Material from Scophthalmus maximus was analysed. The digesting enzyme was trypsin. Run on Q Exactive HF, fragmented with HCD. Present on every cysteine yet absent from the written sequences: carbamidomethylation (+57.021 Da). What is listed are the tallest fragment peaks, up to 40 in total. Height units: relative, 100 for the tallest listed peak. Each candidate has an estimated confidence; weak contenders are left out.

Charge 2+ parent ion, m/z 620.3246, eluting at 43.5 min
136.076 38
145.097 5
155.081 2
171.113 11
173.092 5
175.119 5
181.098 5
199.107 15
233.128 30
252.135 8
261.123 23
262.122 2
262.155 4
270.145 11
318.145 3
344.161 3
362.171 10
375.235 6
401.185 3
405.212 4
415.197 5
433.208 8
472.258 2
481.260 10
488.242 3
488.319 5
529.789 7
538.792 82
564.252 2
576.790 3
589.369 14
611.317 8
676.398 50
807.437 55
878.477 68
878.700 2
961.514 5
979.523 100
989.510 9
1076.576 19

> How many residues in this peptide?
It contains 11 residues.

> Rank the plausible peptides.
YPTAMSTLLSR
Reliability: 99%
Close rivals: -

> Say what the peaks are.
136.076 imm(Y), 145.097 internal TA-CO, 155.081 internal TA-H2O, 171.113 internal PT-CO, 173.092 internal TA, 175.119 y1, 181.098 internal PT-H2O, 199.107 internal PT, 233.128 a2, 252.135 internal PTA-H2O, 261.123 b2, 270.145 internal PTA, 344.161 b3-H2O, 362.171 b3, 375.235 y3, 401.185 internal PTAM, 405.212 a4, 415.197 b4-H2O, 433.208 b4, 481.260 y9-H2O++, 488.319 y4, 529.789 y10-H2O++, 538.792 y10++, 564.252 b5, 589.369 y5, 611.317 precursor-H2O++, 676.398 y6, 807.437 y7, 878.477 y8, 961.514 y9-H2O, 979.523 y9, 1076.576 y10